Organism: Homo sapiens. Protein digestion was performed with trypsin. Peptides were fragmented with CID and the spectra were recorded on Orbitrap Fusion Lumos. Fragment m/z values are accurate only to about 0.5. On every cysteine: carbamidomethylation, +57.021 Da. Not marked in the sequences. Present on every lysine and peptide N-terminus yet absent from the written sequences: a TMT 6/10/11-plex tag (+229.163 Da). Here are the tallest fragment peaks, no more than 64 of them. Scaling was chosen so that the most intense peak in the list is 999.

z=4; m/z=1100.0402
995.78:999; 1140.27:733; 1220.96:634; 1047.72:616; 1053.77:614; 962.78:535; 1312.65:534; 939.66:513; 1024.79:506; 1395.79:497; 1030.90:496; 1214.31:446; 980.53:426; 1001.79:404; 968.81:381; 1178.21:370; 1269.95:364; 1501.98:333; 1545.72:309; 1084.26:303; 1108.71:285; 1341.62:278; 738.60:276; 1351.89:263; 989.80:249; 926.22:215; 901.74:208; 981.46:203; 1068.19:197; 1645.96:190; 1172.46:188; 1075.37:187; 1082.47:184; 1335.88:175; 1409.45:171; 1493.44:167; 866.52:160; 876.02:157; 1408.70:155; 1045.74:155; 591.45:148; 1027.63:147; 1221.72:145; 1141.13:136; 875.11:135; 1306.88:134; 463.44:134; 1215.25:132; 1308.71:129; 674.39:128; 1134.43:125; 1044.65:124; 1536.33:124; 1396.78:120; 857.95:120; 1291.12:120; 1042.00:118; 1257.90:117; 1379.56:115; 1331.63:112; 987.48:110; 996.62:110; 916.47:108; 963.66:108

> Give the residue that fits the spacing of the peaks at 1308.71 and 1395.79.
Here the gap is 87.08, a match for serine (S) with its residue mass of 87.03.

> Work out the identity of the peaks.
{"463.44": "y2", "591.45": "y3", "738.60": "y4", "857.95": "b23+++", "866.52": "y5", "901.74": "b24+++", "926.22": "b15++", "939.66": "b25+++", "968.81": "b26+++", "980.53": "y6", "981.46": "y6 isotope", "1001.79": "b27+++", "1030.90": "b28+++", "1084.26": "b19++", "1108.71": "y7", "1140.27": "b31+++", "1178.21": "b32+++", "1214.31": "b21++", "1220.96": "b33+++", "1257.90": "b22++", "1269.95": "b34+++", "1308.71": "y9", "1312.65": "b35+++", "1341.62": "b36+++", "1351.89": "b24++", "1395.79": "y10", "1396.78": "y10 isotope", "1408.70": "b25++", "1501.98": "b27++", "1536.33": "b28-H2O++", "1545.72": "b28++"}

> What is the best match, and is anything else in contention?
SMIGEPTNFVHTAHVGSGDLFSGMNSVSSIQNQM[Oxidation]QSK 0.99

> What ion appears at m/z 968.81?
The ion observed at m/z 968.81 is b26+++. It represents the first 26 residues (SMIGEPTNFVHTAHVGSGDLFSGMNS), charge 3+.